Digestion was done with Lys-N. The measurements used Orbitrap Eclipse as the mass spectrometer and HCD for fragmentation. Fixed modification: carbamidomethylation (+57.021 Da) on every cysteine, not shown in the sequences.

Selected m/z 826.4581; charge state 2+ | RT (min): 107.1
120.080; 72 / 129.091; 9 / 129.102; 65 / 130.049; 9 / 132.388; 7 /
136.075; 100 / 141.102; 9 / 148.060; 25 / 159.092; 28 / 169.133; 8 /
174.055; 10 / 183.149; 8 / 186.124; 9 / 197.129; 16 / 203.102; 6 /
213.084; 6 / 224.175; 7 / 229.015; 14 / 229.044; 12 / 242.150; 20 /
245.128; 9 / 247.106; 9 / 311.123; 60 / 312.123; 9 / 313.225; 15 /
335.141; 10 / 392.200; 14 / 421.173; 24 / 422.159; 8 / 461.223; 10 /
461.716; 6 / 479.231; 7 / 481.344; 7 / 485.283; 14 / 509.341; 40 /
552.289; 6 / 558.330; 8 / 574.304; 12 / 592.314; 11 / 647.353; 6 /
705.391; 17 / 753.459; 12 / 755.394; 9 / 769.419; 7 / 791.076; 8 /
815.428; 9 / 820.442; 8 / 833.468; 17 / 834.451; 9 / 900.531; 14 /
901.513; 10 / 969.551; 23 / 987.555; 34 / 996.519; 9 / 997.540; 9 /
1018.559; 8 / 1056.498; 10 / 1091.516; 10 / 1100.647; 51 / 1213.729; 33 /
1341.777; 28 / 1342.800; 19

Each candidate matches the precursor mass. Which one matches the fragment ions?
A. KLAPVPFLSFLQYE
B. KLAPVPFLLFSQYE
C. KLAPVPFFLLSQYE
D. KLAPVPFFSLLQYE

Answer: D
Matched b and y ion counts: 8 for A, 7 for B, 8 for C and 10 for D.

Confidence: confident, 99%
Peak identities: imm. F 120.080; y1-H2O 130.049; imm. Y 136.075; y1 148.060; internal PV-CO 169.133; internal PV 197.129; b2-H2O 224.175; internal LQ 242.150; internal PF 245.128; y2 311.123; b3 313.225; y3-H2O 421.173; y3-NH3 422.159; internal PFFS 479.231; b9-H2O²⁺ 485.283; b5 509.341; internal PFFSL 592.314; internal PFFSLL 705.391; b7 753.459; b8 900.531; b9-H2O 969.551; b9 987.555; b10 1100.647; b11 1213.729; b12 1341.777